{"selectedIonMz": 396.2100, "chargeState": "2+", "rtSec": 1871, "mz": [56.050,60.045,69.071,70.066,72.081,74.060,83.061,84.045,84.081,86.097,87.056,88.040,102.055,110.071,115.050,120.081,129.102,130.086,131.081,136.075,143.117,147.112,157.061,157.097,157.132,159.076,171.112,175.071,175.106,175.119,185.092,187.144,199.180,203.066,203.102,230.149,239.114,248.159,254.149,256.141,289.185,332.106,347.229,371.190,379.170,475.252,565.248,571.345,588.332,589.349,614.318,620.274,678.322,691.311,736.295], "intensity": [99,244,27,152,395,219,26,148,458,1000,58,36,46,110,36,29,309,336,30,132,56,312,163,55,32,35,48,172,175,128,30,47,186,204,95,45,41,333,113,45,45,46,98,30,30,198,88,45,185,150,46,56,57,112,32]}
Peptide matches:
* SDELVTK, 99%
Formula: C33H58N8O14
Monoisotopic mass: 790.4072 Da
Matched intensity: 62%
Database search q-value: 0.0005
From protein: Late secretory pathway protein AVL9 (AVL9, Q12500)
Protein's organism: Saccharomyces cerevisiae
Neutral mass: 790.405 Da
Order not fixed by the main ion series: S1-D2
Assigned peaks: 60.045 = a1, 72.081 = imm V, 74.060 = imm T, 84.045 = imm E-H2O, 84.081 = imm K-NH3, 86.097 = imm L/I, 88.040 = imm D, 102.055 = imm E, 129.102 = y1-H2O, 130.086 = y1-NH3, 147.112 = y1, 175.071 = a2, 203.066 = b2, 230.149 = y2-H2O, 248.159 = y2, 332.106 = b3, 347.229 = y3, 571.345 = y5-H2O, 589.349 = y5

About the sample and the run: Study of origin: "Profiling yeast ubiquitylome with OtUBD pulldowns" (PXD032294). The material is from Saccharomyces cerevisiae. Enzyme: trypsin. Recorded on Q Exactive.